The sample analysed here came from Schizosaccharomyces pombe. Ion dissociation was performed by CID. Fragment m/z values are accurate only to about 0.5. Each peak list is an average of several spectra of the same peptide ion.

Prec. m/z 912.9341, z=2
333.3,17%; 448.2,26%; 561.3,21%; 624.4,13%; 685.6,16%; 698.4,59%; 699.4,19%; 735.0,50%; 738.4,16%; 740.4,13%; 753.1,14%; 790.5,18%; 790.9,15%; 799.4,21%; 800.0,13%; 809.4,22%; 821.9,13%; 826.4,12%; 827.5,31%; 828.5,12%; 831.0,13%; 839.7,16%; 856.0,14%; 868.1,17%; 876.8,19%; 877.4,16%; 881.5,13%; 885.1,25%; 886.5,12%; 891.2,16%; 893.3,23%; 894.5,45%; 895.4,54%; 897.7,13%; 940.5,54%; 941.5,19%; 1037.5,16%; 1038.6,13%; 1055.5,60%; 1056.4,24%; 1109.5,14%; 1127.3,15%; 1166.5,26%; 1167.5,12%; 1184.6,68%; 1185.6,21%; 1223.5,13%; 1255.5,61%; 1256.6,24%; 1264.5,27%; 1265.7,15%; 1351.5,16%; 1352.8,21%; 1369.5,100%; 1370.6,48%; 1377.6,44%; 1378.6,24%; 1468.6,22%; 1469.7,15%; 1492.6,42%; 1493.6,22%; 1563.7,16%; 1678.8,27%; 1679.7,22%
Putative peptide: GGLEVNAEDLEHLDADK, probability 0.99
PTMs: none
Formula: C76H121N21O31
Calculated mass: 1823.8537 Da
Intensity explained: 74%
Bond coverage: 15 of 16
Protein: Eukaryotic translation initiation factor 3 subunit A (tif32, O74760)
Species: Schizosaccharomyces pombe
Order not shown by the fragments: none
Peak assignments:
1369.5 → y12
1184.6 → y10
1255.5 → y11
1055.5 → y9
698.4 → y6
940.5 → y8
735.0 → y13^2
1370.6 → y12 iso1
1377.6 → b13
1492.6 → b14
827.5 → y7
1264.5 → b12
1678.8 → b16
1166.5 → y10-18
448.2 → y4
1256.6 → y11 iso1
1056.4 → y9 iso1
1378.6 → b13 iso1
1493.6 → b14 iso1
1679.7 → b16 iso1
1468.6 → y13
809.4 → y7-18
1185.6 → y10 iso1
561.3 → y5
799.4 → y14^2
699.4 → y6 iso1
941.5 → y8 iso1
333.3 → y3
685.6 → y12^2
1563.7 → b15
1351.5 → y12-18
1037.5 → y9-18
1127.3 → b11
1469.7 → y13 iso1
1265.7 → b12 iso1
1109.5 → b11-18
856.0 → y15^2
624.4 → b7-17
1038.6 → y9-18 iso1
1167.5 → y10-18 iso1
828.5 → y7 iso1